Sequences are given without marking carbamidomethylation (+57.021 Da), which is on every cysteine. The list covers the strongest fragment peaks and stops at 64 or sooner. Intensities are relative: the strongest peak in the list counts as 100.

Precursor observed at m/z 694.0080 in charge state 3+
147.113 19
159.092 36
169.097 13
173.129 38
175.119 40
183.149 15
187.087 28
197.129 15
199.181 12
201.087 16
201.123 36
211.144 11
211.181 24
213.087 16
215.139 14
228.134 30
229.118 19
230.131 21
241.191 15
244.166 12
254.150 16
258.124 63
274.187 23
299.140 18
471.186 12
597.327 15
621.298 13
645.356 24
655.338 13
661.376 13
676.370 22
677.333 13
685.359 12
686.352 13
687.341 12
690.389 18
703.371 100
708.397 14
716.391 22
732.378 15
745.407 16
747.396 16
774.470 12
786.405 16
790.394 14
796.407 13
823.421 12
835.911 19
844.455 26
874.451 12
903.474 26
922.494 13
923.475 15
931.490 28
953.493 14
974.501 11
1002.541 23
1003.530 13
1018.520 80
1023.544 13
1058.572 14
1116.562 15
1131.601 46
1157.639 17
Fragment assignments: 175.119 = y1; 708.397 = y5; 823.421 = y6; 922.494 = y7; 1023.544 = y8; 597.327 = y10^2; 703.371 = y12^2; 796.407 = y13^2; 690.389 = y5-H2O; 213.087 = b2-H2O; 471.186 = b6-H2O; 159.092 = immonium W
Peptide: ETGSGGWPN[Deamidated]GLTVDYLEKR (confidence 0.90)
PTMs: deamidation on N9
Elemental formula: C91H138N24O32
Calculated mass: 2078.9909 Da
Precursor error: +5.4 ppm
Matched intensity: 22%

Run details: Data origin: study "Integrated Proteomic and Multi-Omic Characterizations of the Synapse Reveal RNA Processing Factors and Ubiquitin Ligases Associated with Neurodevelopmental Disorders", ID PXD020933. Organisms in this study: Homo sapiens and Mus musculus. Digestion enzyme: trypsin. MS/MS on Q Exactive, fragmentation by HCD.